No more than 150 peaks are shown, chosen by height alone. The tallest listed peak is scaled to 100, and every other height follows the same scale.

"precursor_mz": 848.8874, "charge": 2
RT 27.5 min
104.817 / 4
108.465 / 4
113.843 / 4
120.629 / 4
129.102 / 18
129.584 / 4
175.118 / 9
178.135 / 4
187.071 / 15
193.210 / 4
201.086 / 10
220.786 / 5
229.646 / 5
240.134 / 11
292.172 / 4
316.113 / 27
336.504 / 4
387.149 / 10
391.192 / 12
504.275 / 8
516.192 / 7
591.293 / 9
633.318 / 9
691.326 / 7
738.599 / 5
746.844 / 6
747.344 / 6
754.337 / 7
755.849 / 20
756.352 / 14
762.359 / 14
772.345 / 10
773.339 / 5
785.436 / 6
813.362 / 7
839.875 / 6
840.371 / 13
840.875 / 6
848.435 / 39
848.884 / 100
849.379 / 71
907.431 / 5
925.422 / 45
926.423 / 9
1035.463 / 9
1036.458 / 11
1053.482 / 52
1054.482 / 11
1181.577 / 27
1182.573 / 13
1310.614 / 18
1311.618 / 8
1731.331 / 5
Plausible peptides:
#1 ADEAEKQYEEISER | 0.99
Mods: none; Chemical formula: C70H109N19O30; Monoisotopic mass: 1695.7588 Da; Error: +0.9 ppm; Share of listed intensity explained: 81%; Measured neutral mass: 1695.760 Da; Order not fixed by the main ion series: S12-E13
What each peak is: 175.118 is y1, 187.071 is b2, 201.086 is int EA, 316.113 is b3, 387.149 is b4, 391.192 is y3, 504.275 is y4, 516.192 is b5, 591.293 is y9²⁺, 633.318 is y5, 691.326 is y11²⁺, 746.844 is y12-H2O²⁺, 747.344 is y12-NH3²⁺, 754.337 is b7-H2O, 755.849 is y12²⁺, 756.352 is y12²⁺ iso1, 762.359 is y6, 772.345 is b7, 813.362 is y13²⁺, 839.875 is prec-H2O²⁺, 840.371 is prec-NH3²⁺, 840.875 is prec-NH3²⁺ iso1, 848.884 is prec²⁺, 849.379 is prec²⁺ iso1, 925.422 is y7, 926.423 is y7 iso1, 1035.463 is y8-H2O, 1036.458 is y8-NH3, 1053.482 is y8, 1054.482 is y8 iso1, 1181.577 is y9, 1182.573 is y9 iso1, 1310.614 is y10, 1311.618 is y10 iso1

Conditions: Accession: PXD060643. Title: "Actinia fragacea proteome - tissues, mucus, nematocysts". This one is from Actinia fragacea. Recorded for this sample: extract: SDT buffer protein extract, trypsin digest. The proteins had been digested by trypsin. The instrument in this experiment was Q Exactive HF.